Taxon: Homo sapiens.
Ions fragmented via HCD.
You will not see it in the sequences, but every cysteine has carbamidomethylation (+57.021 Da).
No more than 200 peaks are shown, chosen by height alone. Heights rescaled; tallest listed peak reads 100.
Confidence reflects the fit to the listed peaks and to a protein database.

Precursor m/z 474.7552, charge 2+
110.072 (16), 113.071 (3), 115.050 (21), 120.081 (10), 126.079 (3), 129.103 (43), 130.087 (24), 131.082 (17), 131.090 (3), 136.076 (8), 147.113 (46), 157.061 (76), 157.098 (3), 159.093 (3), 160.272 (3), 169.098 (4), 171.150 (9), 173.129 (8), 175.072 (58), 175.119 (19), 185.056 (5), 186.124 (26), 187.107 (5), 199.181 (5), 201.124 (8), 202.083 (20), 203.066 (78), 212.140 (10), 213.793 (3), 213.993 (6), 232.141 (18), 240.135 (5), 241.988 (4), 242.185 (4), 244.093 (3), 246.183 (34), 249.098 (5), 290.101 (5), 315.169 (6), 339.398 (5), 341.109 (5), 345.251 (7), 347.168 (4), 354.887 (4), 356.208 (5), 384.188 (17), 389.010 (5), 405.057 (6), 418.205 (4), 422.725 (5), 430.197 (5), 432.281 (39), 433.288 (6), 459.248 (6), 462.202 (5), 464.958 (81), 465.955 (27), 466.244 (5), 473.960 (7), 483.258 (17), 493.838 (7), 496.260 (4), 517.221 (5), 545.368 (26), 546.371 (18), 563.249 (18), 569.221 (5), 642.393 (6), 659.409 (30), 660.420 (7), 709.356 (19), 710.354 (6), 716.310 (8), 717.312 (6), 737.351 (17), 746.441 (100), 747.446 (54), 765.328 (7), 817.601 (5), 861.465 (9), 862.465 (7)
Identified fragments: 147.113 -> y1 +K; 246.183 -> y2 +V; 345.251 -> y3 +V; 432.281 -> y4 +S; 545.368 -> y5 +L; 659.409 -> y6 +N; 746.441 -> y7 +S; 861.465 -> y8 +D; 203.066 -> b2 +SD; 290.101 -> b3 +S; 517.221 -> b5 +NL; 129.103 -> y1-H2O; 130.087 -> y1-NH3; 642.393 -> y6-NH3; 422.725 -> y8-NH3++; 185.056 -> b2-H2O; 175.072 -> a2; 466.244 -> precursor-NH3++; 169.098 -> internal-SV-H2O; 173.129 -> internal-LS-CO; 187.107 -> internal-SV; 201.124 -> internal-LS; 202.083 -> internal-SN; 315.169 -> internal-SNL; 430.197 -> internal-DSNL; 131.090 -> y1-NH3 isotope; 433.288 -> y4 isotope; 546.371 -> y5 isotope; 747.446 -> y7 isotope; 862.465 -> y8 isotope
Top candidate: SDSNLSVVK
Estimated confidence: near certain, 99%
Modified residues: none
Molecular formula: C39H69N11O16
Monoisotopic mass: 947.4924 Da
Precursor mass error: +3.7 ppm
Explained intensity: 53%
Backbone bonds with an ion: 8 of 8
Residues whose order the peaks leave open: none